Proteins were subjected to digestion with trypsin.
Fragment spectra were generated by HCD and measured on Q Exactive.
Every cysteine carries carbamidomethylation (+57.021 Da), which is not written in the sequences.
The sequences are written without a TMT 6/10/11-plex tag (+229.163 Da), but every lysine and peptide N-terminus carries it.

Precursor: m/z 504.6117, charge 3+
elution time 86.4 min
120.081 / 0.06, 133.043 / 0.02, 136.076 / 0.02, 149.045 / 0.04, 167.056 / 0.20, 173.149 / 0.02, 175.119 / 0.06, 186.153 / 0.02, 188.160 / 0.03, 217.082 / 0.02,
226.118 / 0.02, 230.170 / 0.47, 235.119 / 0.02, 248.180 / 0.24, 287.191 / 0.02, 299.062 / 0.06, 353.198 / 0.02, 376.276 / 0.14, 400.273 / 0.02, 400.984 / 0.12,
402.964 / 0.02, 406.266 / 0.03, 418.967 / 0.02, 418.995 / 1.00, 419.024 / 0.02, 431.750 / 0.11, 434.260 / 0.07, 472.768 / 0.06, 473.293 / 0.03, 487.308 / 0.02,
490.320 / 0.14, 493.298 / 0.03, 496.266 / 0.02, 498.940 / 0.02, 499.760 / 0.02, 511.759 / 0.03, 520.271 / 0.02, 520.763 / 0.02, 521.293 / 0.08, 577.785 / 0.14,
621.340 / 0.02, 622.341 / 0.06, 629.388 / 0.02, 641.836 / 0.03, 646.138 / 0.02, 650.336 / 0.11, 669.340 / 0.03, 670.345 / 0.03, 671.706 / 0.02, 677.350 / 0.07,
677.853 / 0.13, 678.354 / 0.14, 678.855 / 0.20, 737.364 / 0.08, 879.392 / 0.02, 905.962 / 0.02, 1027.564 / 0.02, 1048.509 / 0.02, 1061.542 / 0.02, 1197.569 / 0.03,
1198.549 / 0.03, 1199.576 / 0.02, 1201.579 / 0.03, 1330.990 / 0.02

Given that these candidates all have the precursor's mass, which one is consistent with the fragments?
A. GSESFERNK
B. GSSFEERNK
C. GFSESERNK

Candidate C. b and y ions matched: 5 for A, 5 for B and 9 for C.

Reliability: very strong
Ion assignments: 230.170 cleaved tag, 490.320 y2, 376.276 y1, 431.750 y5++, 650.336 b4, 521.293 b3, 737.364 b5, 434.260 b2, 622.341 a4, 120.081 imm. F, 493.298 a3, 511.759 b7++, 406.266 a2, 473.293 y2-NH3, 498.940 precursor-NH3+++, 629.388 y3-NH3, 287.191 b1, 1061.542 y7-NH3